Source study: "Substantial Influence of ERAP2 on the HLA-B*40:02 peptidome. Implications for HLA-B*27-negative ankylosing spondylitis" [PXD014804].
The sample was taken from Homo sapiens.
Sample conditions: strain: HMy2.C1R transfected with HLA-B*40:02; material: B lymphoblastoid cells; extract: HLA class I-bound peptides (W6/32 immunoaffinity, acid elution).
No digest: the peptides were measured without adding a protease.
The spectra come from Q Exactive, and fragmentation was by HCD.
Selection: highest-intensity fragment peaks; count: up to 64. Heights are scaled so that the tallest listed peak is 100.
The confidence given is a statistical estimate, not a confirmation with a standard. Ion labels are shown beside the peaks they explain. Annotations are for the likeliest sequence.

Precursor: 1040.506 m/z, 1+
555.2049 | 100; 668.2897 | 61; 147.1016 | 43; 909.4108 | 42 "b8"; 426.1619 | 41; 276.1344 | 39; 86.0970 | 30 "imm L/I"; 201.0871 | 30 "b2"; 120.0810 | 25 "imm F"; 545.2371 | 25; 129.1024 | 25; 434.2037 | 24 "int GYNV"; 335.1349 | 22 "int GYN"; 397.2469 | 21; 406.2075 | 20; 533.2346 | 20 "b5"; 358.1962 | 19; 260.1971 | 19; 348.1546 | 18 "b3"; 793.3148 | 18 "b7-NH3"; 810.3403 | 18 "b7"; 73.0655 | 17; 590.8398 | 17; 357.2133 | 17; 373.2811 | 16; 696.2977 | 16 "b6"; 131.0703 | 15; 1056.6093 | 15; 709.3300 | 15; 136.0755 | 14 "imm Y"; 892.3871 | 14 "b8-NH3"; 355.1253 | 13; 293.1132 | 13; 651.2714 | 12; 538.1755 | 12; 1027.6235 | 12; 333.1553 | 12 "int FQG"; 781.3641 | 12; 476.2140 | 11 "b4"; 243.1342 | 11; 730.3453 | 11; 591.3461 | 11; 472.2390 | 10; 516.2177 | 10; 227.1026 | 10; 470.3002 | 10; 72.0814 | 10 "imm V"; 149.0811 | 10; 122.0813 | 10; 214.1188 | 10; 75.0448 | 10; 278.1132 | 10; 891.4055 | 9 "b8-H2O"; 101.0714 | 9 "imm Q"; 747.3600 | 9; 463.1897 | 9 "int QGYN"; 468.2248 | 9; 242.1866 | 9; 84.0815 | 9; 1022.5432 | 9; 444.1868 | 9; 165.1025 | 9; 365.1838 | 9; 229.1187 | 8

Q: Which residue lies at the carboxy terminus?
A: The residue is leucine or isoleucine (L/I).

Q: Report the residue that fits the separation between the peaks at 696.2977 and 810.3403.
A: The gap amounts to 114.0426; the matching residue is asparagine (N) at residue mass 114.0429.

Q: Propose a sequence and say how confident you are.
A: AEFQGYNVL, probability 99%

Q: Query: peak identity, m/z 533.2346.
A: The peak at m/z 533.2346 is the ion b5, which here means the first 5 residues (AEFQG), charge 1+.

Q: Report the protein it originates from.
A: Germinal-center associated nuclear protein (MCM3AP, O60318), residues 804 to 812.

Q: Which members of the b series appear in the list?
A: b2, b3, b4, b5, b6, b7 and b8.